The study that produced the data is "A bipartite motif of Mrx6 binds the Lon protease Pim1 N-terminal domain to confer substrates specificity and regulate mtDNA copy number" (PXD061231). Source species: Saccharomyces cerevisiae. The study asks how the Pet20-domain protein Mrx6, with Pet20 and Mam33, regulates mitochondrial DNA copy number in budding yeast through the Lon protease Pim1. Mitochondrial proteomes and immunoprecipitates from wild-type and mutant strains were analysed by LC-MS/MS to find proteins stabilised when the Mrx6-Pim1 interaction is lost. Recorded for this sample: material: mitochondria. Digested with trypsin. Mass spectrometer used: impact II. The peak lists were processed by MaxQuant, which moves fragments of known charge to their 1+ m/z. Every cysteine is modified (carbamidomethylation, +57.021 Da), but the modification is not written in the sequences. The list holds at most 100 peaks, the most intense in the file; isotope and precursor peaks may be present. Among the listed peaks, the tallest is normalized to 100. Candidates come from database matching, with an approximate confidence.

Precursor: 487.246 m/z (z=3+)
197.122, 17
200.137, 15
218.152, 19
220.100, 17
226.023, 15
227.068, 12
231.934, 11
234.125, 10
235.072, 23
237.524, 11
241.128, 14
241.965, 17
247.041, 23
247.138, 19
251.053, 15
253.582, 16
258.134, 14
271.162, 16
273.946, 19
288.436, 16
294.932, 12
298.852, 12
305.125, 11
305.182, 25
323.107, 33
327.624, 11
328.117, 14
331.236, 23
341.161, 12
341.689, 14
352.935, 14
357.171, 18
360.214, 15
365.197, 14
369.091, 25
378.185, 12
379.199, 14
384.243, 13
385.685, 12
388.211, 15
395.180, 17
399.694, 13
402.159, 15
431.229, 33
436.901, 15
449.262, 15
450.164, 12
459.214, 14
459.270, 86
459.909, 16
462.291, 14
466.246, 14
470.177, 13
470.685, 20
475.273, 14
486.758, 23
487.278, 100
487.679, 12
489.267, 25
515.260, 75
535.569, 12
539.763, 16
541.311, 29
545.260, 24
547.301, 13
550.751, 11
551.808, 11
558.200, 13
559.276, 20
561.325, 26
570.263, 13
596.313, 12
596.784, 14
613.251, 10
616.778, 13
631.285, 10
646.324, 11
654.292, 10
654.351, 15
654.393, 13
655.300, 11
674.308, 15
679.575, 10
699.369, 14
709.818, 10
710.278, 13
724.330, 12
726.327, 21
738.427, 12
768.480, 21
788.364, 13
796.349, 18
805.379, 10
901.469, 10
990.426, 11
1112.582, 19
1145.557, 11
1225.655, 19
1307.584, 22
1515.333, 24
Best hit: SM[Oxidation]NTNELIHVSAK
Certainty: probable, 90%
Modified residues: oxidation on M2; Formula: C60H102N18O22S; Share of listed intensity explained: 10%; Backbone bonds with an ion: 7 of 12; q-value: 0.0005
Peak labels: y2 = 218.152, b2 = 235.072, y5²⁺ = 271.162, y3 = 305.182, y7²⁺ = 384.243, b4 = 450.164, y5 = 541.311, y10-H2O²⁺ = 547.301, y6 = 654.393, y11 = 1225.655